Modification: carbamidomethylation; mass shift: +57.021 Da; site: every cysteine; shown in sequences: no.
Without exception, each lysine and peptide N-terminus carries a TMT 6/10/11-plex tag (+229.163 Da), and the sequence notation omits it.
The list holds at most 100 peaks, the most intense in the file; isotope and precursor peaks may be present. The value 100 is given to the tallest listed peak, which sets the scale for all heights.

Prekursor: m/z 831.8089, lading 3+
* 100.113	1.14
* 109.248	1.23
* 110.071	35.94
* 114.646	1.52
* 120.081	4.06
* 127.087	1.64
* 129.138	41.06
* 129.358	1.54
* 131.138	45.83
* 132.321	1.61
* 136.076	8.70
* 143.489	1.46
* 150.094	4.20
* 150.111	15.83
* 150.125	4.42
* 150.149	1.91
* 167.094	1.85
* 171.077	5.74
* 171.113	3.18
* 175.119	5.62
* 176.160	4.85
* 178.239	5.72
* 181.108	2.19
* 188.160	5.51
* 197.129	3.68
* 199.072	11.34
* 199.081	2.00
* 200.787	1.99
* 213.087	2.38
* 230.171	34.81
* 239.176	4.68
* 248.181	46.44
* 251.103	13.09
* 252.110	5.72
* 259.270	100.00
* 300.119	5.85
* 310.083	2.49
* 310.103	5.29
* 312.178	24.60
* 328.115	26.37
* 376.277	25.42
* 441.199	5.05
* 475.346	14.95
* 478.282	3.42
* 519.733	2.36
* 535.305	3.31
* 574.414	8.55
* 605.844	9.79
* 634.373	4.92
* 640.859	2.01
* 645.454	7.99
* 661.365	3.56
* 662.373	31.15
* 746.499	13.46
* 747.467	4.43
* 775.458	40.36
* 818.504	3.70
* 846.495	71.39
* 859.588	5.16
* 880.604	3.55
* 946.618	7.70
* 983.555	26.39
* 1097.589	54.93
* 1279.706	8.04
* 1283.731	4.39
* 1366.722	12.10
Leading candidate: DGFLLAHNISSYSLTAVVK (firm, 99%)
Modified residues: only the fixed ones
Molecular formula: C109[13C]8H187N25[15N]2O32
Share of listed intensity explained: 60%
Bonds covered: 13 of 18
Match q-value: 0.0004
Source protein: Enoyl-[acyl-carrier-protein] reductase [NADH] FabI (fabI, P54616)
Neutral mass: 2492.405 Da
Assigned peaks:
H immonium: 110.071
F immonium: 120.081
reporter ion: 129.138
reporter ion: 131.138
Y immonium: 136.076
internal AV: 171.113
tag ion: 230.171
internal SY: 251.103
internal HN: 252.110
y1: 376.277
y2: 475.346
y3: 574.414
b9(2+): 605.844
y4: 645.454
b4: 662.373
y5: 746.499
a5: 747.467
b5: 775.458
a6: 818.504
b6: 846.495
y6: 859.588
y7: 946.618
b7: 983.555
b8: 1097.589
b10-H2O: 1279.706

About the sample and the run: organism=Bacillus subtilis PY79. Sample details: strain: PY79; material: mature spores; extract: high pH reversed-phase peptide fraction; fraction: 7. Enzymatic digestion was performed using trypsin. Acquired on Orbitrap Fusion.